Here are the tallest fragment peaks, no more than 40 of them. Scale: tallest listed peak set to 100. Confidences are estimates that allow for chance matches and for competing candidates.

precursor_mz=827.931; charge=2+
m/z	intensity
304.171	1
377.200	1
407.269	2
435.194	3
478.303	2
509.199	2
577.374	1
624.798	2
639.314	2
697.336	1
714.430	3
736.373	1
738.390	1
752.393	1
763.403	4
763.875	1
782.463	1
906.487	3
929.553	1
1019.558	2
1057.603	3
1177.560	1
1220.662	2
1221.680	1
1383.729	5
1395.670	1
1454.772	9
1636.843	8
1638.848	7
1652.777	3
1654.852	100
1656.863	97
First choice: EAAYYEK[+86.0368]HVAFLK, about even
Observed mass: 1653.847 Da
Fragment annotation: 407.269 = y3; 478.303 = y4; 577.374 = y5; 714.430 = y6; 1057.603 = y8; 1220.662 = y9; 1383.729 = y10; 1454.772 = y11; 763.403 = y12(2+); 435.194 = b4; 1177.560 = b9; 624.798 = b10(2+); 1395.670 = b11; 1654.852 = p

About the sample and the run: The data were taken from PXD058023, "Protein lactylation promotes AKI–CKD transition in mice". Organism of origin: Mus musculus. Recorded for this sample: material: kidney. The sample was digested using trypsin. Analysis was carried out on timsTOF Pro. Charge deconvolution was applied to those fragments whose charge was readable.